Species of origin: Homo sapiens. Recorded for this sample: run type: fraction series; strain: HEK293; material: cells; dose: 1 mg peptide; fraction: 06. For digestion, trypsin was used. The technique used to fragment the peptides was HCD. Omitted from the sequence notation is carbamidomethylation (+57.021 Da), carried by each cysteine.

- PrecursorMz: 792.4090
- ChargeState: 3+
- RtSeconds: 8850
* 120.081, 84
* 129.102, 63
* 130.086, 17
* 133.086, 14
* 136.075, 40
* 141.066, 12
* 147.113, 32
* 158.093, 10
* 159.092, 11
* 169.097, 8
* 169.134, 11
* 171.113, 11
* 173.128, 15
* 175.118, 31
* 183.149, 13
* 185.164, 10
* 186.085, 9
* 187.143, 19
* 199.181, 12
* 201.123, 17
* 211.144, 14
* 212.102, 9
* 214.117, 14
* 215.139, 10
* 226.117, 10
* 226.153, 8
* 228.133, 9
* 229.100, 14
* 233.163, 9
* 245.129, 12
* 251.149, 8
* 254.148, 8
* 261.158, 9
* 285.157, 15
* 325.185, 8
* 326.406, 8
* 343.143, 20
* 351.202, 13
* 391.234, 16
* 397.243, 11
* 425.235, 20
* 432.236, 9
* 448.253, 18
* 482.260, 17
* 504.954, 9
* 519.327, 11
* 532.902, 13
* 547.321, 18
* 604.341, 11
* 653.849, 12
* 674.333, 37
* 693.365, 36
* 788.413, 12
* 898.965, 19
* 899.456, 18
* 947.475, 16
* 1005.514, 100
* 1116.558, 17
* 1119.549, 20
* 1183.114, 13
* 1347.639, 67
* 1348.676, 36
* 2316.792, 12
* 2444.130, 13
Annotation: 175.118 (y1) | 693.365 (y6) | 1005.514 (y9) | 1119.549 (y10) | 1347.639 (y12) | 674.333 (y12²⁺) | 898.965 (y17²⁺) | 947.475 (y18²⁺) | 425.235 (b4) | 482.260 (b5) | 158.093 (y1-NH3) | 397.243 (a4) | 254.148 (internal PVG) | 343.143 (internal PMN) | 351.202 (internal PPVG) | 391.234 (internal PPPV) | 448.253 (internal PPPVG) | 547.321 (internal PPPVGV) | 120.081 (immonium F)
Peptide candidates:
1. [-17.0265]-QSLLGPPPVGVPMNPSQFNLSGR (90%)
Mods: cyclisation to pyroglutamate on the N-terminus
Theoretical neutral mass: 2374.2104 Da
Intensity explained: 46%
Bond coverage: 8 of 22
Observed mass: 2374.205 Da
Order not fixed by the main ion series: Q1-L4, P7-V11, P12-M13, P15-Q17, F18-G22